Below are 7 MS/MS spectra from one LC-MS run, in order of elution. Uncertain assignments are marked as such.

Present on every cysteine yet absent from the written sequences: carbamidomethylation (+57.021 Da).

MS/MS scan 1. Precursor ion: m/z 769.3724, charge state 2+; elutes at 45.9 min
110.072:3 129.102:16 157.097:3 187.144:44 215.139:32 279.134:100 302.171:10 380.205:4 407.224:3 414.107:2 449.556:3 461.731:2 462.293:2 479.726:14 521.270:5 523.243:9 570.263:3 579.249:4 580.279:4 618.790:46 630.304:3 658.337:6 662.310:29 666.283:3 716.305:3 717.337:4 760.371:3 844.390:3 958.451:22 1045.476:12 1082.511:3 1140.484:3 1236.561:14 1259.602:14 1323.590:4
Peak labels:
mz,ion
279.134,y2
407.224,y3
521.270,y5
658.337,y6
1082.511,y10
570.263,y11(2+)
1236.561,y12
618.790,y12(2+)
1323.590,y13
662.310,y13(2+)
215.139,b2
302.171,b3
1259.602,b13
630.304,b13(2+)
187.144,a2
760.371,precursor-H2O(2+)
380.205,internal-HGGK
579.249,internal-PGSHAE
110.072,imm H
Ranking:
* TLSPGSHAEHGGKPY (prob. 99%)
Theoretical neutral mass: 1536.7321 Da
Matched intensity: 76%
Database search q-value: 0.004
Source protein: LIM zinc-binding domain-containing protein (NEMVEDRAFT_v1g247501, A7SUJ7)
Residues: 37-51

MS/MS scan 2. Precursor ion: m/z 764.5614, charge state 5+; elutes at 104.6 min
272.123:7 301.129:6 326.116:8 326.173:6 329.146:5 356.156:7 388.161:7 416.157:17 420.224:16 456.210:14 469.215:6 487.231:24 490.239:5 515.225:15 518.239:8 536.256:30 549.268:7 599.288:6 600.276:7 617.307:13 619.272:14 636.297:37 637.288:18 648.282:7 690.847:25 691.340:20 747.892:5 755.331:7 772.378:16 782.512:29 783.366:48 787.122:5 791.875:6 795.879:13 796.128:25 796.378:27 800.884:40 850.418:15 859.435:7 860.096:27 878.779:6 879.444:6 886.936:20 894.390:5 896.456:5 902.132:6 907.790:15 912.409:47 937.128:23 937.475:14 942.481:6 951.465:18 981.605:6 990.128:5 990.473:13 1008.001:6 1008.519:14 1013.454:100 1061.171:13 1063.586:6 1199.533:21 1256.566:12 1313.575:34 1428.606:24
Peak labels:
mz,ion
690.847,y12(2+)
772.378,y13(2+)
800.884,y14(2+)
850.418,y15(2+)
942.481,y17(2+)
878.779,y24(3+)
907.790,y25(3+)
990.128,y27(3+)
637.288,b6
791.875,y14-H2O(2+)
490.239,b5-H2O
619.272,b6-H2O
Ranking:
* TGVYSEPDCSSTQLDHGVLAVGYGAEDGKDYWLVK isolated at M+2 (prob. 90%)
Theoretical neutral mass: 3815.7625 Da
Matched intensity: 17%
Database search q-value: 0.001
Source protein: Cathepsin L (NEMVEDRAFT_v1g180651, A7RPY5)
Residues: 257-291

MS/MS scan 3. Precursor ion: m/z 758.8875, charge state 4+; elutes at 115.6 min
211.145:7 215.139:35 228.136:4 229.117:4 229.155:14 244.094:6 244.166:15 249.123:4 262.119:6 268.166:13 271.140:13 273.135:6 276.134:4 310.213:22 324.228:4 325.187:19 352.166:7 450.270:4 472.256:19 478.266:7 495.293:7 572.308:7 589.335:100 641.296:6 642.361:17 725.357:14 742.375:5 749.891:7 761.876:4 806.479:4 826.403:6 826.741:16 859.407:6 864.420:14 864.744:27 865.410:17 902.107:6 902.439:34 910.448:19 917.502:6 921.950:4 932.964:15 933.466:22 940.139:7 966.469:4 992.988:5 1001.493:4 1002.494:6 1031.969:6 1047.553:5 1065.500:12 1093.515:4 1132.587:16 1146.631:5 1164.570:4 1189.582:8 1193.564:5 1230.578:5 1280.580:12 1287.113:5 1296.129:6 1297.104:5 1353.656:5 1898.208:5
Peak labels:
mz,ion
450.270,y4
742.375,y6
1065.500,y9
1193.564,y10
1280.580,y11
932.964,y16(2+)
1001.493,y17(2+)
1296.129,y22(2+)
864.420,y22(3+)
902.107,y23(3+)
215.139,b2
229.155,y2-NH3
992.988,y17-NH3(2+)
1287.113,y22-H2O(2+)
310.213,b3-H2O
472.256,internal-PVFQ
902.439,y23(3+) 13C
933.466,y16(2+) 13C
Ranking:
* ITILDVNNFHPVFQLSQGEHYEGFVK isolated at M+1 (prob. 70%)
* ITILDVN[Deamidated]NFHPVFQLSQGEHYEGFVK (prob. 10%)
* ITILDVNN[Deamidated]FHPVFQLSQGEHYEGFVK (prob. 10%)
The extra dalton could be deamidation or an isotope peak.

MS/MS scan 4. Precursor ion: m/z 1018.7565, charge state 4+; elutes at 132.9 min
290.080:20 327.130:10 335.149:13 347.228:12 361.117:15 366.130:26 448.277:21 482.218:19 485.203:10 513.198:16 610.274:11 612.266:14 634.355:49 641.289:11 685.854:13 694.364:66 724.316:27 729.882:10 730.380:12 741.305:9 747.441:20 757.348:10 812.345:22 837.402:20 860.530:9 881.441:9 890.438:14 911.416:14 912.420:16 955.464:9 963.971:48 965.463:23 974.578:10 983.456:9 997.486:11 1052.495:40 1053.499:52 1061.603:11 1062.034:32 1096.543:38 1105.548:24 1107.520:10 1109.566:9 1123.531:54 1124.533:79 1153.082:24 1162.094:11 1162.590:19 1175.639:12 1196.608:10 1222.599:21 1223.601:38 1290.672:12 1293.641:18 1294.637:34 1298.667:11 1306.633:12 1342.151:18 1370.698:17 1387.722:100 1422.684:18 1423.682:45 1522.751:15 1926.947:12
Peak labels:
mz,ion
347.228,y3
448.277,y4
634.355,y5
747.441,y6
860.530,y7
974.578,y8
1061.603,y9
1175.639,y10
1290.672,y11
1387.722,y12
694.364,y12(2+)
729.882,y13(2+)
1298.667,b11
890.438,b15(2+)
1926.947,b16
963.971,b16(2+)
1062.034,b18(2+)
1105.548,b19(2+)
1162.094,b20(2+)
1306.633,b22(2+)
1342.151,b23(2+)
1370.698,y12-NH3
685.854,y12-NH3(2+)
965.463,y17-H2O(2+)
881.441,b15-H2O(2+)
955.464,b16-NH3(2+)
1096.543,b19-H2O(2+)
1153.082,b20-H2O(2+)
290.080,internal-CE
327.130,internal-PDN
361.117,internal-CEA
641.289,internal-PDNSNL
730.380,y13(2+) 13C
1162.590,b20(2+) 13C
Ranking:
* VVEFTPFHLIDNHTEFPVSLCEAPDNSNLIWTTVK isolated at M+2 (prob. 99%)
Theoretical neutral mass: 4068.9932 Da
Matched intensity: 51%
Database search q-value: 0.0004
Source protein: Tudor domain-containing protein (NEMVEDRAFT_v1g246510, A7SP53)
Residues: 2694-2728

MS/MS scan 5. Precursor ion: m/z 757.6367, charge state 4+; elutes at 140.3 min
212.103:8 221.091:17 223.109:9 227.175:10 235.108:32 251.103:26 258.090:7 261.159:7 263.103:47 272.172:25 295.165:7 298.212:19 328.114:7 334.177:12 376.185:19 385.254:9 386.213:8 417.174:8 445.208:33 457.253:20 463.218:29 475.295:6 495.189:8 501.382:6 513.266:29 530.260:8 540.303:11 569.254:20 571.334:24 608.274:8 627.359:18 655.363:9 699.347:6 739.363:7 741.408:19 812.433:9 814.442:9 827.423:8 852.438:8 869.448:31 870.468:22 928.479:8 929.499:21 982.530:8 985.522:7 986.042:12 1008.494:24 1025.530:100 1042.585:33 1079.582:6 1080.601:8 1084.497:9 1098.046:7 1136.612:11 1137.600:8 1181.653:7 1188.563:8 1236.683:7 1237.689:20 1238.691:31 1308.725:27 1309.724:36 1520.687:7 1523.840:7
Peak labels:
mz,ion
272.172,y2
386.213,y3
457.253,y4
627.359,y6
741.408,y7
812.433,y8
869.448,y9
982.530,y10
1079.582,y11
540.303,y11(2+)
1136.612,y12
221.091,b2
334.177,b3
852.438,y9-NH3
1008.494,y19-NH3(2+)
376.185,internal-EVF
Ranking:
* GYILEVFDGHFELPCLGPIGANGLANPR isolated at M+1 (prob. 90%)
Theoretical neutral mass: 3025.5120 Da
Matched intensity: 24%
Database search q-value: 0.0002

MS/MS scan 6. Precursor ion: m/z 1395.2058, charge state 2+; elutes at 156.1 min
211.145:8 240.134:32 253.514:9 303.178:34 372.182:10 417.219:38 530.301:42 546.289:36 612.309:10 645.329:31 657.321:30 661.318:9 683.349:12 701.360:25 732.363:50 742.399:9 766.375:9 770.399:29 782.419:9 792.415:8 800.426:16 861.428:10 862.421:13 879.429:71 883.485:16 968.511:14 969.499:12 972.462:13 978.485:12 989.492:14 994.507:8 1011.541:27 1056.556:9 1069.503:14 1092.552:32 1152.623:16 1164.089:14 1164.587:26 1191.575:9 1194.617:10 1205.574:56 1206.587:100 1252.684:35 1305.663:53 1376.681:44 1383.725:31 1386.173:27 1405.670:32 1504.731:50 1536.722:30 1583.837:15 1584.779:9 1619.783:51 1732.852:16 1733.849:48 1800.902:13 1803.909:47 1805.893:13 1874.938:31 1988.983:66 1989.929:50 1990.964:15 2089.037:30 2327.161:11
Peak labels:
mz,ion
546.289,y5
661.318,y6
861.428,y8
989.492,y9
1205.574,y11
1405.670,y13
1536.722,y14
372.182,b3
657.321,b6
770.399,b7
883.485,b8
1011.541,b9
1252.684,b11
1383.725,b12
1583.837,b14
792.415,b14(2+)
972.462,y9-NH3
240.134,b2-NH3
994.507,b9-NH3
1386.173,precursor-NH3(2+)
1206.587,y11 13C
Ranking:
* KQDIGDILQQIMSITDQSLDEAQAK isolated at M+1 (prob. 99%)
Theoretical neutral mass: 2787.3960 Da
Matched intensity: 34%
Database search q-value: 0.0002

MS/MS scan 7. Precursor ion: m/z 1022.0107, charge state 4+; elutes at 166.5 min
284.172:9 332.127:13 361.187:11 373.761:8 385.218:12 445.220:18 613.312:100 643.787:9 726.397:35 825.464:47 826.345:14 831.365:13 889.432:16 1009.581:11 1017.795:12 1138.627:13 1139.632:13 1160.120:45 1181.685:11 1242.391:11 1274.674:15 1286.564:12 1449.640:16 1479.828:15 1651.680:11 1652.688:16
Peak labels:
mz,ion
284.172,y2
385.218,y3
613.312,y5
726.397,y6
825.464,y7
1009.581,y9
1138.627,y10
1479.828,y13
1160.120,y21(2+)
332.127,b3
831.365,b7
1286.564,b11
643.787,b11(2+)
1449.640,b12
1651.680,b14
826.345,b14(2+)
1139.632,y10 13C
1652.688,b14 13C
Ranking:
* AMEVDERPTEQYSDIGGLDQQIQELVEAIVLPMTHK isolated at M+2 (prob. 90%)
Theoretical neutral mass: 4081.9976 Da
Matched intensity: 80%
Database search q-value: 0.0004
Source protein: AAA+ ATPase domain-containing protein (NEMVEDRAFT_v1g244951, A7SFP4)
Residues: 163-198

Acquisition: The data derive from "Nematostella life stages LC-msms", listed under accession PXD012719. Source species: Nematostella vectensis. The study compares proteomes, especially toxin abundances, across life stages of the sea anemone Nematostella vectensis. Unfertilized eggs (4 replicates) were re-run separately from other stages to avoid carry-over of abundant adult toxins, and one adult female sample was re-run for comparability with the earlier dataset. Digestion of the proteins employed trypsin. The instrument in this experiment was Q Exactive; ions were fragmented by HCD.